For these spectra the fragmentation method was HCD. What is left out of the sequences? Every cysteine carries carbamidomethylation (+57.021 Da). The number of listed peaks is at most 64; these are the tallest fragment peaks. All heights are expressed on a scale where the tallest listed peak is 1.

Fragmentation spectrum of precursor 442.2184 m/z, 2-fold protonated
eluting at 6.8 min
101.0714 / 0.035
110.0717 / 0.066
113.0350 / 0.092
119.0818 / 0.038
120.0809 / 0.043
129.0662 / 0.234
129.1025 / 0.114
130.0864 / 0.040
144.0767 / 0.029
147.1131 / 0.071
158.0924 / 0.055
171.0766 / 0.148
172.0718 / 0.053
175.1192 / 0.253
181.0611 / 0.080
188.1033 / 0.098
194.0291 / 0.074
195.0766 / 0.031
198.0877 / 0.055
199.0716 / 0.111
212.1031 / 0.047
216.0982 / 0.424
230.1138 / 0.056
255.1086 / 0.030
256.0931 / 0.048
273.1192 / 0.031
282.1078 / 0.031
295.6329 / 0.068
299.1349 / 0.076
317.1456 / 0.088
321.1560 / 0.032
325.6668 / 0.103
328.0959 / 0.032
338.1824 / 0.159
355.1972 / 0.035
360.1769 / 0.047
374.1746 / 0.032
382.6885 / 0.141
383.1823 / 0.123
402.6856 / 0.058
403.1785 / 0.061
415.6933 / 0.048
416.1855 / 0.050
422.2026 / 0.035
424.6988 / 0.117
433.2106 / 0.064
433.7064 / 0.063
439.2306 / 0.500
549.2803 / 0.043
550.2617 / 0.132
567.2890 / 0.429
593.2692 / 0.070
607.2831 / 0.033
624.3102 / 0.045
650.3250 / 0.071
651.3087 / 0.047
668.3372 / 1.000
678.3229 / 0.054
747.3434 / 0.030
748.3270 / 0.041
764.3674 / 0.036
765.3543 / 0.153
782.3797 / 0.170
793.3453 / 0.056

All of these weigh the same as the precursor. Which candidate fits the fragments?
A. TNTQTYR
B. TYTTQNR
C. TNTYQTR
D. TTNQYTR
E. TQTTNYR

It's A: TNTQTYR.

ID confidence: high, 99%
Fragment assignments: {"668.3372": "y5", "439.2306": "y3", "567.2890": "y4", "216.0982": "b2", "175.1192": "y1", "782.3797": "y6", "338.1824": "y2", "765.3543": "y6-NH3", "382.6885": "y6-H2O^2", "550.2617": "y4-NH3", "383.1823": "y6-NH3^2", "199.0716": "b2-NH3", "325.6668": "y5-H2O^2", "188.1033": "a2", "317.1456": "b3", "299.1349": "b3-H2O", "650.3250": "y5-H2O", "433.2106": "p-H2O^2", "433.7064": "p-NH3^2", "230.1138": "int TQ", "198.0877": "b2-H2O", "158.0924": "y1-NH3", "651.3087": "y5-NH3", "212.1031": "int TQ-H2O", "549.2803": "y4-H2O", "764.3674": "y6-H2O", "422.2026": "y3-NH3", "101.0714": "immonium Q", "321.1560": "y2-NH3"}